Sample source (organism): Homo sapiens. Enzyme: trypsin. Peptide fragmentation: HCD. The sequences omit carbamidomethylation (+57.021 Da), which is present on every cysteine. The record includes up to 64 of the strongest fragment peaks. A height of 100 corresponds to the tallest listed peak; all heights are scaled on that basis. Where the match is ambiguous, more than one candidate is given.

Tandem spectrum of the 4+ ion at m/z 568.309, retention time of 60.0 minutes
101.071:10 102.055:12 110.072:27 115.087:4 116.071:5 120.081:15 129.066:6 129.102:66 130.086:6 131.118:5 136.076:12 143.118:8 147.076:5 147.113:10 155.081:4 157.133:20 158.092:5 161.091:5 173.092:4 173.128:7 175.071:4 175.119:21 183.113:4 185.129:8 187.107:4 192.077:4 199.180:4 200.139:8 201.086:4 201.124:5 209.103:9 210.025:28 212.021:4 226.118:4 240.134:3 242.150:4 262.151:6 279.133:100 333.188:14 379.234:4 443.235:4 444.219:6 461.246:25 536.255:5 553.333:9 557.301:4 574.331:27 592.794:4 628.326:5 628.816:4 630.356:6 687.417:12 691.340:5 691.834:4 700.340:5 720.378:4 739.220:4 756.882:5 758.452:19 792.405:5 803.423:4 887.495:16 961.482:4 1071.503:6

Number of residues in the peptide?
It has 20 residues.

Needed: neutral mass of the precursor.
From (m/z − 1.00728) × 4 we get 2269.207 Da.

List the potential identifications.
LAKERQEAEEAKEALLQASR [99%]

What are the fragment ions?
imm Q at 101.07, imm E at 102.06, a2 at 157.13, y1-NH3 at 158.09, y1 at 175.12, b2 at 185.13, y2 at 262.15, y3 at 333.19, y4-H2O at 443.24, y4-NH3 at 444.22, y4 at 461.25, y5-NH3 at 557.30, y5 at 574.33, b10^2 at 592.79, y6 at 687.42, b13^2 at 756.88, y7 at 758.45, b14^2 at 792.41, y8 at 887.50

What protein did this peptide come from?
Moesin (MSN, P26038), residues 389 to 408.

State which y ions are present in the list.
y1, y2, y3, y4, y5, y6, y7 and y8.